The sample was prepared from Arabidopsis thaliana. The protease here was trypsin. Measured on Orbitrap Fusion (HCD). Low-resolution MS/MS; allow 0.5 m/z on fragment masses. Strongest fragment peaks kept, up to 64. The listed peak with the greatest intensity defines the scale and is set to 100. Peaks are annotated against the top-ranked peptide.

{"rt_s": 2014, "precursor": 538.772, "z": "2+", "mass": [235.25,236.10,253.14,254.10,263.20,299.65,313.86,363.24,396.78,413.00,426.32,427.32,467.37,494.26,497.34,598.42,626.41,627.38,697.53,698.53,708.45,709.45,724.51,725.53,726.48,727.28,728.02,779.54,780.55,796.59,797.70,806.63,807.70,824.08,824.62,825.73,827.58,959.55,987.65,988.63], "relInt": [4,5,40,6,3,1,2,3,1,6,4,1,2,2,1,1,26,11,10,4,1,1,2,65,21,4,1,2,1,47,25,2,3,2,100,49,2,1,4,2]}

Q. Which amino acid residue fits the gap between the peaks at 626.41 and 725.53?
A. Gap 99.12: valine (V), residue mass 99.07.

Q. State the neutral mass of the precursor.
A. 1075.529 Da, where the mass equals 2 times (m/z − 1.00728).

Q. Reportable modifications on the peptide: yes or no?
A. No.

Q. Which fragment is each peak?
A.
253.14	y2+
426.32	b4+
497.34	b5+
626.41	b6+
313.86	b6++
725.53	b7+
363.24	b7++
824.62	b8+
413.00	b8++
987.65	b9+
235.25	y2-H2O+
807.70	b8-NH3+
697.53	a7+
427.32	b4+ isotope
627.38	b6+ isotope
726.48	b7+ isotope
825.73	b8+ isotope
988.63	b9+ isotope

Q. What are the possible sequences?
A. RPGDAEVVYA (99%)

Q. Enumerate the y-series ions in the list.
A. y2.

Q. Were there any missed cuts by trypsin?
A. Zero.

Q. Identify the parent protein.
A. UDP-glucose 4-epimerase 5 (UGE5, Q9SN58), residues 298 to 307; number of other genes with the same peptide: 6.